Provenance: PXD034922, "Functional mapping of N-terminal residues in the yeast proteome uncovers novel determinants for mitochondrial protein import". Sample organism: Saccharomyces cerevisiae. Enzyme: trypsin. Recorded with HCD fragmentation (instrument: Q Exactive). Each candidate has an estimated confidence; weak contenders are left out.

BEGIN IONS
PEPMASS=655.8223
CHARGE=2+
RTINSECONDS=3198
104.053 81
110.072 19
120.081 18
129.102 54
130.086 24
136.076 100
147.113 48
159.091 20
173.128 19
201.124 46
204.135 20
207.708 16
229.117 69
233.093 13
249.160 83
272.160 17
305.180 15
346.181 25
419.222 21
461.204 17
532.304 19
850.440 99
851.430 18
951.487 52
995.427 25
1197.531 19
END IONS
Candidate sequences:
  LDMTGNFLNTGK - secure
Modified residues: none | Elemental formula: C56H91N15O19S | Theoretical neutral mass: 1309.6336 Da | Error: -2.7 ppm | Cleavages seen: 8 of 11 | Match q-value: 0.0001 | Source protein: Membrane-anchored lipid-binding protein SIP3 (SIP3, P38717) | Neutral mass: 1309.630 Da
Peak identities: imm. M (104.05); imm. F (120.08); y1-H2O (129.10); y1-NH3 (130.09); y1 (147.11); a2 (201.12); y2 (204.14); b2 (229.12); MT internal (233.09); y3 (305.18); y4 (419.22); b4 (461.20); y5 (532.30); y8 (850.44); y9 (951.49)